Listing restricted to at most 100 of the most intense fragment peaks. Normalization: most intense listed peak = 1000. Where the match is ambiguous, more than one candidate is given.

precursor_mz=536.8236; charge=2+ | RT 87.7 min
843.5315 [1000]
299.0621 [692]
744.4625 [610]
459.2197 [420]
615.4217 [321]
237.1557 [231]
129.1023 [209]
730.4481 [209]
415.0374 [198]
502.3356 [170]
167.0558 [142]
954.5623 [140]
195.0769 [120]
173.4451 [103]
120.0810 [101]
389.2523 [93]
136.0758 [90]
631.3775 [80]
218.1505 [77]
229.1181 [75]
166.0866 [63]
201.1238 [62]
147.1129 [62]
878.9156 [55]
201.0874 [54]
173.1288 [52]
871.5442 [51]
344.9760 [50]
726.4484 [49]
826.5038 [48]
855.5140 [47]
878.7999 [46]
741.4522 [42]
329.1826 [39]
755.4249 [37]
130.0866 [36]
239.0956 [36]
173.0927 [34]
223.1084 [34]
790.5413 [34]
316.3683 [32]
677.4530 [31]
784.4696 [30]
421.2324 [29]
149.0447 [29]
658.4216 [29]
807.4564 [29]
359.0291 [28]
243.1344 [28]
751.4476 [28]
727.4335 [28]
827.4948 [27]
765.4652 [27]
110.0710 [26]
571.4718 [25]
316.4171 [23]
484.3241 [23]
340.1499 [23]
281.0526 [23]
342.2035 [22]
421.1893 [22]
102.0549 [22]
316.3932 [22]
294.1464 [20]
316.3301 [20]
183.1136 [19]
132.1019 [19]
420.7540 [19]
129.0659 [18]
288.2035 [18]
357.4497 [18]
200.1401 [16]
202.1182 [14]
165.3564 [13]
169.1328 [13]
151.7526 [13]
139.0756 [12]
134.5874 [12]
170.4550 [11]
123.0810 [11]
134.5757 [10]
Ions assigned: y1 +L 132.1019; y2 +R 288.2035; y3 +T 389.2523; y4 +L 502.3356; y5 +L 615.4217; y6 +E 744.4625; y7 +V 843.5315; b3 +TQV 329.1826; y4-H2O 484.3241; y6-H2O 726.4484; y6-NH3 727.4335; y7-NH3 826.5038; y8-NH3 954.5623; a2 202.1182; VEL internal 342.2035; imm E 102.0549
Proposed peptide: TQVELLTRL (confident, 99%)
Formula: C47H85N13O15 | Error: +3.6 ppm | Share of listed intensity explained: 38% | Cleavages seen: 7 of 8 | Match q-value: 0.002 | Protein match: Centrosomal protein of 192 kDa (CEP192, Q8TEP8) | Precursor neutral mass: 1071.633 Da | Order not shown by the fragments: T1-Q2

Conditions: Sample organism: Homo sapiens. Note that the peptides were measured with no protease digestion. Mass spectrometer: Orbitrap Fusion.